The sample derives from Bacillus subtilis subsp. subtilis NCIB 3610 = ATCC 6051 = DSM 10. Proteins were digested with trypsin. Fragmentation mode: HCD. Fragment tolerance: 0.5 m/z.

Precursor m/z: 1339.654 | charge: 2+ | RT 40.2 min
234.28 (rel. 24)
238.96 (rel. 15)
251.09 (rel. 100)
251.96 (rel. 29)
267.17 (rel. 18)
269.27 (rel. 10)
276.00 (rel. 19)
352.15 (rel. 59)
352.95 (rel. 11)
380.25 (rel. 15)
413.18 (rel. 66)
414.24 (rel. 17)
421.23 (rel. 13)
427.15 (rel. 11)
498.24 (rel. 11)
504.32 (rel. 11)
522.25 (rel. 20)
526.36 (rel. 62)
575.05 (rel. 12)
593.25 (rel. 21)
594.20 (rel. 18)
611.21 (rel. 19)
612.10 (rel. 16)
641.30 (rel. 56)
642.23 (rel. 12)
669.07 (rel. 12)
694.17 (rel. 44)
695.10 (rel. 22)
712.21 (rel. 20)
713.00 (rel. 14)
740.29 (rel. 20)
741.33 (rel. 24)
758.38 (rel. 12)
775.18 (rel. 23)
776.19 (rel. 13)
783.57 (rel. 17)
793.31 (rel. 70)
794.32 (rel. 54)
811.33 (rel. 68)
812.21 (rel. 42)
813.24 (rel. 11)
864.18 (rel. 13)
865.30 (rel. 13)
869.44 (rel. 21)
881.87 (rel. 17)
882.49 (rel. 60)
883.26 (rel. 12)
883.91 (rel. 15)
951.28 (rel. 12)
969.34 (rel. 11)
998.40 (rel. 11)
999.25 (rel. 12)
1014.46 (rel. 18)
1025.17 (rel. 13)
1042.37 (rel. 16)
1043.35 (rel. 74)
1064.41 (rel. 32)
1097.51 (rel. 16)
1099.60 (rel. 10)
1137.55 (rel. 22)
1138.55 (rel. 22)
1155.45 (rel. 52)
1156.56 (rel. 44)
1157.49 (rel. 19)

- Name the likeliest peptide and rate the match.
  IHTSTATVAC[Carbamidomethyl]LPEAEEVEVDIHEK
Match probability: 99%
Close rivals: none found

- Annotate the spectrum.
  b2	251.09
b8-H2O	793.31
b8	811.33
y3	413.18
y4	526.36
b9	882.49
b3	352.15
y5	641.30
b11	1155.45
b11 iso1	1156.56
b8 iso1	812.21
b11-H2O	1137.55
y7	869.44
b6-H2O	593.25
b7	712.21
y6	740.29
b5-H2O	522.25
y2	276.00
b6	611.21
a10	1014.46
y3 iso1	414.24
b10	1042.37
y9	1097.51
b4-H2O	421.23
y5 iso1	642.23
b3 iso1	352.95